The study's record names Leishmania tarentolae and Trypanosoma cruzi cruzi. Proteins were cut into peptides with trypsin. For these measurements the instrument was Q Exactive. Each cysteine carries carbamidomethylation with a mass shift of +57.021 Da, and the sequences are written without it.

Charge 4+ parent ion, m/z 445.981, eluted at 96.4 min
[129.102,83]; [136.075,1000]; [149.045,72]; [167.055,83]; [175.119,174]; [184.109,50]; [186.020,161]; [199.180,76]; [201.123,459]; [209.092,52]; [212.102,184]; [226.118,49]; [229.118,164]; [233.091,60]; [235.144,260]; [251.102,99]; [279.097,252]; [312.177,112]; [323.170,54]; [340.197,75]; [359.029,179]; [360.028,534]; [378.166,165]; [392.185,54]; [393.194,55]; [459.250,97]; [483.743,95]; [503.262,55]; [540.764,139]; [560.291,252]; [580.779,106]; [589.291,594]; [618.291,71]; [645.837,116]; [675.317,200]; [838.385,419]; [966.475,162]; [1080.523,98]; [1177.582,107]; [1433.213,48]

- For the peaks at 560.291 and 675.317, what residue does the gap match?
  Observed difference: 115.026. Matching residue: aspartate (D). Residue mass: 115.027.

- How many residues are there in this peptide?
  14 residues.

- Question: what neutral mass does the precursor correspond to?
  M = (m/z − 1.00728) × 4 = 1779.895 Da.

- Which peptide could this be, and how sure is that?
  VYDIIPNKYDTFHR (very strong, 99%)

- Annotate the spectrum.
  136.075  Imm-Y
175.119  y1
184.109  internal PN-28
201.123  internal DI-28
212.102  internal PN
229.118  internal DI
235.144  a2
251.102  internal YD-28
279.097  internal YD
312.177  y2
340.197  internal PNK
378.166  b3
393.194  y9^3
459.250  y3
483.743  y7^2
503.262  internal PNKY
540.764  y8^2
560.291  y4
580.779  y9-17^2
589.291  y9^2
618.291  internal PNKYD
645.837  y10^2
675.317  y5
838.385  y6
966.475  y7
1080.523  y8
1177.582  y9

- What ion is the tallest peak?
  m/z 136.075 = Imm-Y; the immonium ion of tyrosine.

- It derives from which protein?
  NIPSNAP domain-containing protein (C3747_85g204, A0A2V2WKI6, Trypanosoma cruzi), residues 21 to 34.

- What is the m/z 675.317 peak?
  m/z 675.317: y5, the last 5 residues (DTFHR), charge 1+.